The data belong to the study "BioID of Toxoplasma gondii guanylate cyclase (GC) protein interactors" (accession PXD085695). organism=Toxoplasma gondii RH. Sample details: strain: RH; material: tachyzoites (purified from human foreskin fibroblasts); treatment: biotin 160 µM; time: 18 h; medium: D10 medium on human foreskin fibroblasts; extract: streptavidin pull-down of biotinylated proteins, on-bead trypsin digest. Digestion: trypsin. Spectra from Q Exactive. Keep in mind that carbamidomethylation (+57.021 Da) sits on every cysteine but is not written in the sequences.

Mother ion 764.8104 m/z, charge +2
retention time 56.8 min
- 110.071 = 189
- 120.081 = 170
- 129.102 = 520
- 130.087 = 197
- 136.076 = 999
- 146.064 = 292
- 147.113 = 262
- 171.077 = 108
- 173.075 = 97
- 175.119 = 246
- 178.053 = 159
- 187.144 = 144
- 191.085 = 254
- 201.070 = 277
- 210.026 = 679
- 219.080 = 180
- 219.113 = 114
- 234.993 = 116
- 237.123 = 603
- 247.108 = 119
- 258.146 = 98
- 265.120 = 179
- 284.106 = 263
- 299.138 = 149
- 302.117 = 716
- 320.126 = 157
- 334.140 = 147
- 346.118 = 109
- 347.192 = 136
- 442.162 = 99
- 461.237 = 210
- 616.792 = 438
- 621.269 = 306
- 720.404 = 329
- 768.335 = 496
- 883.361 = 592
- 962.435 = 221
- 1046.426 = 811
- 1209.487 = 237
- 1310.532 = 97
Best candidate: MSTYYDFCNAEK (confidence 99%)
Modified residues: only the fixed ones; Calculated mass: 1527.6010 Da; Error: +3.4 ppm; Explained intensity: 68%; Cleavages seen: 9 of 11; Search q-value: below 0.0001; Protein: ATP-dependent RNA helicase (BN1205_097020, B9PIG8)
Annotation: 120.081 F immonium, 129.102 y1-H2O+, 130.087 y1-NH3+, 136.076 Y immonium, 147.113 y1+, 191.085 a2+, 201.070 b2-H2O+, 219.080 b2+, 237.123 TY-CO internal, 247.108 TY-H2O internal, 258.146 y2-H2O+, 265.120 TY internal, 302.117 b3-H2O+, 320.126 b3+, 346.118 CNA internal, 347.192 y3+, 442.162 YYD internal, 461.237 y4+, 621.269 y5+, 768.335 y6+, 883.361 y7+, 1046.426 y8+, 1209.487 y9+, 1310.532 y10+